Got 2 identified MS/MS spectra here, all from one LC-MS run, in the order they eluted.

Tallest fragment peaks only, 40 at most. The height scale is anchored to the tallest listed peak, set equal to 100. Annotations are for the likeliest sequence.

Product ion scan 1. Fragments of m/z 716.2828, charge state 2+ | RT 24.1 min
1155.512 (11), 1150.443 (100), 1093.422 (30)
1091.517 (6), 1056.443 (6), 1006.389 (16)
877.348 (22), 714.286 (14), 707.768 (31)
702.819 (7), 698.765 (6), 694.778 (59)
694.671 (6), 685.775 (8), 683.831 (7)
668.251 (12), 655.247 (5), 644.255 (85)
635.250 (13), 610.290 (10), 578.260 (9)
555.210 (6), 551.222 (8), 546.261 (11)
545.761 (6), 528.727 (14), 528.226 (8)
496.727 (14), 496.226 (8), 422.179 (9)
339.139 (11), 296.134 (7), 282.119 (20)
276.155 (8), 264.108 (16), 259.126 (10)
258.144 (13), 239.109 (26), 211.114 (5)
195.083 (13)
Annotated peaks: 422.18 -> y3 +C(+57.02)SR, 551.22 -> y4 +E, 714.29 -> y5 +Y, 877.35 -> y6 +Y, 1006.39 -> y7 +E, 1093.42 -> y8 +S, 1150.44 -> y9 +G, 644.26 -> y10^2 +H, 282.12 -> b2 +(+43.01)-TH, 339.14 -> b3 +G, 555.21 -> b5 +SE, 635.25 -> y10-H2O^2, 264.11 -> b2-H2O, 707.77 -> parent-NH3^2
Interpretation: (+43.01)-THGSEYYEC(+57.02)SR - near certain, 99%
From protein: E3 ubiquitin-protein ligase ARIH2 (ARIH2, O95376) | Order not fixed by the main ion series: C9-R11

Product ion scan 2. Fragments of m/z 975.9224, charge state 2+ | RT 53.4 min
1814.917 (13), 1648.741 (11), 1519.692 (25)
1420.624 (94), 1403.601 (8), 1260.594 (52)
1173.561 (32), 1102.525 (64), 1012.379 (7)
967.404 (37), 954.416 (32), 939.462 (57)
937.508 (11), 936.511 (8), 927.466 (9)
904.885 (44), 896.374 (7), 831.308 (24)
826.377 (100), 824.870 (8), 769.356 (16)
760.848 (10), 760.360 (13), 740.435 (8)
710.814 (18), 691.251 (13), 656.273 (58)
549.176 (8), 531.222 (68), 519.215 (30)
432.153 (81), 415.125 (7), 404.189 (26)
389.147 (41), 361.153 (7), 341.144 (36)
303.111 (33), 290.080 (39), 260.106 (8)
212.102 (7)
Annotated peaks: 404.19 -> y3 +NDR, 519.22 -> y4 +D, 656.27 -> y5 +H, 769.36 -> y6 +L, 826.38 -> y7 +G, 939.46 -> y8 +L, 1102.53 -> y9 +Y, 1173.56 -> y10 +A, 1260.59 -> y11 +S, 1420.62 -> y12 +C(+57.02), 710.81 -> y12^2, 1519.69 -> y13 +V, 1648.74 -> y14 +E, 824.87 -> y14^2, 904.89 -> y15^2 +C(+57.02), 303.11 -> b2 +(+43.01)-VC(+57.02), 432.15 -> b3 +E, 531.22 -> b4 +V, 691.25 -> b5 +C(+57.02), 1012.38 -> b8 +SAY, 1403.60 -> y12-NH3, 896.37 -> y15-NH3^2, 831.31 -> b7-H2O, 967.40 -> parent-NH3^2, 260.11 -> internal VC(+57.02), 290.08 -> internal C(+57.02)E, 389.15 -> internal C(+57.02)EV, 549.18 -> internal C(+57.02)EVC(+57.02)
Interpretation: (+43.01)-VC(+57.02)EVC(+57.02)SAYLGLHDNDR - near certain, 99%
Order not fixed by the main ion series: N14-R16

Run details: Taxonomy: Homo sapiens. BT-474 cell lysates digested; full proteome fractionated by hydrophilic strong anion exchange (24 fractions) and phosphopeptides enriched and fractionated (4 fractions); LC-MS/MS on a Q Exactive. Sample details: strain: BT-474; material: cultured breast cancer cells; extract: full proteome, hydrophilic strong anion exchange fractionation; fraction: 18. Protein cleavage by trypsin. These are HCD spectra.